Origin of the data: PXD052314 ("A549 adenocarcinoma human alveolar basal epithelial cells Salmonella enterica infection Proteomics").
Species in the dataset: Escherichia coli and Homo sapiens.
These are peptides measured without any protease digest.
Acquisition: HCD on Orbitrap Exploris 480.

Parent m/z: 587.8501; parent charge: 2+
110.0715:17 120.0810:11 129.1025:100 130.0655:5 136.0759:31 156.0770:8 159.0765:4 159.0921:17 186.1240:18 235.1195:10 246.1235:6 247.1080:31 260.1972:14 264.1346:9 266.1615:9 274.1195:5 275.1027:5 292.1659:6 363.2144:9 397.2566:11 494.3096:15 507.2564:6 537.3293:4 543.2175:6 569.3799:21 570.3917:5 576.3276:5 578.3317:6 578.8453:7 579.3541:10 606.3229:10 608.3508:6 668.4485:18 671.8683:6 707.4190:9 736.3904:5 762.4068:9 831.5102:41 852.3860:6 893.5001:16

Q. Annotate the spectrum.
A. 136.0759 immonium Y, 159.0765 b2, 507.2564 b5, 537.3293 y10²⁺, 569.3799 y5, 578.3317 a6, 578.8453 p-H2O²⁺, 606.3229 b6, 668.4485 y6, 831.5102 y7

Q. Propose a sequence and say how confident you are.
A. TGGKYVPRAIL, 99%

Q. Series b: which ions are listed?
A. b2, b5 and b6.

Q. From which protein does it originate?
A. Tubulin beta chain (TUBB, P07437, Homo sapiens), residues 55 to 65.

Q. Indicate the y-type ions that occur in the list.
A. y5, y6, y7 and y10.